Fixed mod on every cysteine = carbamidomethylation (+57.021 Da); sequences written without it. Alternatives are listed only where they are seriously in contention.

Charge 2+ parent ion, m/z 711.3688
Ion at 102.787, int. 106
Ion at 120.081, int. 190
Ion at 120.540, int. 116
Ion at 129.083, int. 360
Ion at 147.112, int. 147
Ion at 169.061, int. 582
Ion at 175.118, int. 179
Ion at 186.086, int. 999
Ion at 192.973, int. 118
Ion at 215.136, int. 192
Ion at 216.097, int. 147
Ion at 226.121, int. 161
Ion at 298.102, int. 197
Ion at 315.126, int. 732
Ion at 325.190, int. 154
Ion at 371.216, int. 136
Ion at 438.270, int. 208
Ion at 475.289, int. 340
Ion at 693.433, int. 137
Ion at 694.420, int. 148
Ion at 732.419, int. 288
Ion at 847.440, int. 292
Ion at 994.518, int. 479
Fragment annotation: {"y1 +K": 147.11, "y4 +SQL": 475.29, "y7 +GTV": 732.42, "y8 +D": 847.44, "y9 +F": 994.52, "b2 +GQ": 186.09, "b3 +E": 315.13, "b2-NH3": 169.06, "b3-NH3": 298.10, "internal SQ": 216.10, "F immonium": 120.08}
Best candidate: GQEIFDGTVSQLK
P(correct): 99%
Competing matches: none
Chemical formula: C62H100N16O22
Calculated monoisotopic mass: 1420.7198 Da
Precursor mass error: +2.3 ppm
Explained intensity: 69%
Protein match: ABC transporter, ATP-binding protein (SP_0636, A0A0H2UP49)
Protein positions: 233-245
Taxon: Streptococcus pneumoniae
Measured neutral mass: 1420.723 Da
Residues whose order the peaks leave open: G1-Q2, G7-V9, S10-L12

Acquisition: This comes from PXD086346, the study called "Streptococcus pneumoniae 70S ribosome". This sample is of Streptococcus pneumoniae TIGR4 origin. Purified 70S ribosomes were lysed in LDS buffer with nuclease. 20 µg of protein was run partway into a 10% Bis-Tris gel and Coomassie stained. Each lane was cut into three slices and digested with trypsin. LC-MS/MS on a Q Exactive HF. Experimental condition: strain: TIGR4; material: purified 70S ribosome; genotype: wild type; extract: in-gel trypsin digest, three gel slices. Digestion enzyme: trypsin. What were the spectra measured on? Q Exactive HF.